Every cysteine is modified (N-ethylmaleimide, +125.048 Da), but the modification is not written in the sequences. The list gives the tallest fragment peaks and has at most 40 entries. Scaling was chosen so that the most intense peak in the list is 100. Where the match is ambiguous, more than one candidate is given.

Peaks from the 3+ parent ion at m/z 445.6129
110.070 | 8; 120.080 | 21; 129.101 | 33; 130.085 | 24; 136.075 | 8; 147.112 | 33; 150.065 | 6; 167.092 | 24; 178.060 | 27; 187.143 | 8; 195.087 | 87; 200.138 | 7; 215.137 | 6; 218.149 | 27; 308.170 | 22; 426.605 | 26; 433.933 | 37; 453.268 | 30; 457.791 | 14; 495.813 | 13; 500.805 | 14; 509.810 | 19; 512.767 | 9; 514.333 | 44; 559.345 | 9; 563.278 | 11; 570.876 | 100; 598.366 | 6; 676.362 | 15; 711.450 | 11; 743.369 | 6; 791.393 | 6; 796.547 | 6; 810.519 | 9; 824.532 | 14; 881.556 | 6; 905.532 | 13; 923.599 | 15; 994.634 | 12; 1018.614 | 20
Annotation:
* 110.070 = imm. H
* 129.101 = y1-H2O
* 130.085 = y1-NH3
* 147.112 = y1
* 167.092 = a2
* 195.087 = b2
* 200.138 = y2-H2O
* 218.149 = y2
* 308.170 = b3
* 426.605 = y12+++
* 453.268 = b9++
* 457.791 = y9++
* 500.805 = b10-H2O++
* 509.810 = b10++
* 514.333 = y10++
* 559.345 = b11++
* 570.876 = y11++
* 905.532 = b9
* 1018.614 = b10
Sequences that fit:
  GHLLGRLASIVAK	very strong
Molecular formula: C60H107N19O15
Share of listed intensity explained: 69%
Cleavages seen: 8 of 12
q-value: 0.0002
Order taken from the database: G5-S9

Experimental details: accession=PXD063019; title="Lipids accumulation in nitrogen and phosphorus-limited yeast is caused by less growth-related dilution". Organisms in this study: Yarrowia lipolytica and Rhodotorula toruloides. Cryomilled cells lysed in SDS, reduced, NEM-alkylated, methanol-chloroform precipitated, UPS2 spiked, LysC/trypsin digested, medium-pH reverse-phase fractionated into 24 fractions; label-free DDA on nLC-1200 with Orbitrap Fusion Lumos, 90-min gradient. Recorded for this sample: strain: IFO0880; material: cells; method: label-free data-dependent acquisition, Orbitrap Fusion Lumos. Proteins were subjected to digestion with trypsin. Precursors were fragmented using HCD.